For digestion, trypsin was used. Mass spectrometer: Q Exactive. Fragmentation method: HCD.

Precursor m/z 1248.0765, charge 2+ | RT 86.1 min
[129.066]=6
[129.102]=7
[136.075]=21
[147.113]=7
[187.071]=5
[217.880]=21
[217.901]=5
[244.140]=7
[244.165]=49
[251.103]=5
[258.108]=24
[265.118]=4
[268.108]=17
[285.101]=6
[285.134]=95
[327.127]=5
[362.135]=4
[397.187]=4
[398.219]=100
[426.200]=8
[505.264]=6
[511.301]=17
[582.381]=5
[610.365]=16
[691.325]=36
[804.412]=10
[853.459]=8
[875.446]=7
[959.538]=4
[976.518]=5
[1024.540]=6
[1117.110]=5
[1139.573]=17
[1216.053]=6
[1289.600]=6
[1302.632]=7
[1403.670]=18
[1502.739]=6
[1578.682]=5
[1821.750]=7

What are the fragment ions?
129.102  y1-H2O
147.113  y1
187.071  internal-GE
258.108  internal-EQ
285.134  b2
398.219  b3
505.264  y4
511.301  b4
610.365  b5
691.325  y6
804.412  y7
853.459  b7
875.446  y8

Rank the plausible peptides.
FHLIVNEEC(cam)TEM(ox)TAIGEQTEK
Confidence in the match: 99%